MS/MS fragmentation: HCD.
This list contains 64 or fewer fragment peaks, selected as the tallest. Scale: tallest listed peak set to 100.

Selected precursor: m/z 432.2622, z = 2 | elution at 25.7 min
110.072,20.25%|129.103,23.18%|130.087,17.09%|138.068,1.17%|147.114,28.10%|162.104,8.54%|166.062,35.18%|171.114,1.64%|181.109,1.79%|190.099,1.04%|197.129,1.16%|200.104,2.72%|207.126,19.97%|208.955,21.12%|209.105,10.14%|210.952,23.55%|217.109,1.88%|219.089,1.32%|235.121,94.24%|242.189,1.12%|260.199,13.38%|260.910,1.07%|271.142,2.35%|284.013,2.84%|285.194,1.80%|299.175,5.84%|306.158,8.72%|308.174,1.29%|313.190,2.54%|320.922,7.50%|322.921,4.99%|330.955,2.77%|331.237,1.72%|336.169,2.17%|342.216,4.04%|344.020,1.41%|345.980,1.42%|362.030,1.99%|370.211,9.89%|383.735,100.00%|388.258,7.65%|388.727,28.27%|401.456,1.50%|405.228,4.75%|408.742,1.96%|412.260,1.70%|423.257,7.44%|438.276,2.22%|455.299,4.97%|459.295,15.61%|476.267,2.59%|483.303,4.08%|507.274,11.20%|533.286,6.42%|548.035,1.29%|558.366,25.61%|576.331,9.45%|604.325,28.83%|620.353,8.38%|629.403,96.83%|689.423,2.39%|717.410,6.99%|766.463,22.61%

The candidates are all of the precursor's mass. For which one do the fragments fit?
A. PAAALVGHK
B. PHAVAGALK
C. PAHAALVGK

Option: B; peptide: PHAVAGALK. Matching b and y ions: 4 for A, 16 for B and 6 for C.

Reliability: high
Peak assignments: 383.735 = y8++, 629.403 = y7, 235.121 = b2, 604.325 = b7, 147.114 = y1, 558.366 = y6, 129.103 = y1-H2O, 766.463 = y8, 110.072 = immonium H, 207.126 = a2, 130.087 = y1-NH3, 459.295 = y5, 260.199 = y2, 209.105 = internal HA, 576.331 = a7, 306.158 = b3, 388.258 = y4, 423.257 = p-H2O++, 717.410 = b8, 533.286 = b6, 299.175 = internal AVAG, 405.228 = b4, 200.104 = internal AGA, 476.267 = b5, 313.190 = internal AGAL, 217.109 = b2-H2O, 181.109 = internal HA-CO, 331.237 = y3, 171.114 = internal AV, 308.174 = internal HAV, 242.189 = y2-H2O